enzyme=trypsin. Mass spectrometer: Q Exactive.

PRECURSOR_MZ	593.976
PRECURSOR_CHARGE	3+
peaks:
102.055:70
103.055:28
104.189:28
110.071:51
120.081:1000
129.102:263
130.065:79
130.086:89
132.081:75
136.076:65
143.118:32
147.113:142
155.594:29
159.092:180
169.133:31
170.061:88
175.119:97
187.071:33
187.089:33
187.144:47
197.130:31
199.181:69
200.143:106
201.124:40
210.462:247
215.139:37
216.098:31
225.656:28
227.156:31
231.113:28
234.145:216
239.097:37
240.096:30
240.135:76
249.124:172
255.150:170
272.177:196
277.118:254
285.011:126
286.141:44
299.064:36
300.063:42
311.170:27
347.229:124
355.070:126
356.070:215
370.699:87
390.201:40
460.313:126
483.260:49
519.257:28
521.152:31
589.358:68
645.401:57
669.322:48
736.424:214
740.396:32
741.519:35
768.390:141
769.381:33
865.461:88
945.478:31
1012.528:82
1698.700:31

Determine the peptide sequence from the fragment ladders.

A precursor at m/z 593.976 with charge 3+ means a neutral mass of 1778.906 Da.

We read the y series from the C-terminus, starting from water plus a proton (19.018):
y1 147.113: +128.095 = K
y2 234.145: +87.032 = S
y3 347.229: +113.084 = L/I
y4 460.313: +113.084 = L/I
y5 589.358: +129.045 = E
y6 736.424: +147.066 = F
y7 865.461: +129.037 = E
y8 1012.528: +147.067 = F
Subtracting the last y ion from MH+: 767.39 = a gap, not read here

b ladder as read from the N-terminus, with a proton (1.007) as the base:
b(n) 240.135: +239.128 = a gap, not read here
b(n) 483.260: +243.125 = a gap (could be D + K, or R + S, in either order)
b(n) 669.322: +186.062 = a gap (could be W, or A + D, or E + G, in either order)
b(n) 768.390: +99.068 = V

Together the steps give {239.128}{243.125}{186.062}VFEFELLSK, with each open stretch written as its mass. Any L could be I.

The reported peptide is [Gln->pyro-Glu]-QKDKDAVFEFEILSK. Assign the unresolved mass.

239.128 Da is [Gln->pyro-Glu]-QK, whose residues add up to 239.127.
243.125 Da is DK, whose residues add up to 243.122.
186.062 Da is DA, whose residues add up to 186.064.
Calculated mass 1778.909 Da; observed 1778.906 Da.

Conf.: almost certain, 99%
Identified fragments:
imm E 102.055
imm F 120.081
y(1)-18 129.102
y(1)-17 130.086
y(1) 147.113
y(2) 234.145
b(2) 240.135
int DAV 286.141
y(3) 347.229
int FEI 390.201
y(4) 460.313
b(4) 483.260
y(5) 589.358
b(6) 669.322
y(6) 736.424
a(7) 740.396
b(7) 768.390
y(7) 865.461
y(8) 1012.528